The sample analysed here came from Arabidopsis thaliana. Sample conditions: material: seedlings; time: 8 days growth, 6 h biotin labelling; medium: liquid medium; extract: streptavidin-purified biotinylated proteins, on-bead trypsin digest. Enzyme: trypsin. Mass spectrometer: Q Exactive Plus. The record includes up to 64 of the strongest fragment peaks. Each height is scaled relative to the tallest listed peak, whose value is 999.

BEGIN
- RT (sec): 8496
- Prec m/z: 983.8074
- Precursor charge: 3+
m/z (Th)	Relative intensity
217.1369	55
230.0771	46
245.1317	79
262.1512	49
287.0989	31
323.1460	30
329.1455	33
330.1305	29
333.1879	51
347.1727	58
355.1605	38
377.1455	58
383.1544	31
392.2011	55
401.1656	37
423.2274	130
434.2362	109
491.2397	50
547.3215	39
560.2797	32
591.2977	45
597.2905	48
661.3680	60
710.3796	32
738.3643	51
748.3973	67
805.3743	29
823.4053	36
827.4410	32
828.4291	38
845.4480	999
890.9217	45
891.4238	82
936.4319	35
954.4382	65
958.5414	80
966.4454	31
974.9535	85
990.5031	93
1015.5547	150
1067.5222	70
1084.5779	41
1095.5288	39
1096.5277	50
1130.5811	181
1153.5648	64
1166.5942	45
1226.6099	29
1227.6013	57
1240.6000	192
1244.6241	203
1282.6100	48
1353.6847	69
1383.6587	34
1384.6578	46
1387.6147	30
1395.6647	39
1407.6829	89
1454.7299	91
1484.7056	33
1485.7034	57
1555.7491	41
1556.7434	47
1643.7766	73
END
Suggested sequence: LMFAQFSELVNDFYNN[+0.9840]GLPSNLTASR
Match probability: 99%
Share of listed intensity explained: 65%
Bond coverage: 20 of 25
Neutral mass: 2948.400 Da
Residues whose order the peaks leave open: L1-M2, A4-Q5, S7-E8, N11-D12, S25-R26
Explained peaks: 217.1369 a2, 230.0771 int. ND, 245.1317 b2, 262.1512 y2, 287.0989 int. NN[+0.9840]G, 329.1455 int. VND, 333.1879 y3, 347.1727 int. FAQ, 377.1455 int. NDF, 392.2011 b3, 423.2274 y8^2, 434.2362 y4, 547.3215 y5, 591.2977 b5, 661.3680 y6, 738.3643 b6, 748.3973 y7, 827.4410 y8-H2O, 828.4291 y8-NH3, 845.4480 y8, 936.4319 b8-H2O, 954.4382 b8, 958.5414 y9, 1015.5547 y10, 1067.5222 b9, 1130.5811 y11, 1166.5942 b10, 1226.6099 y12-H2O, 1227.6013 y12-NH3, 1244.6241 y12, 1395.6647 b12, 1407.6829 y13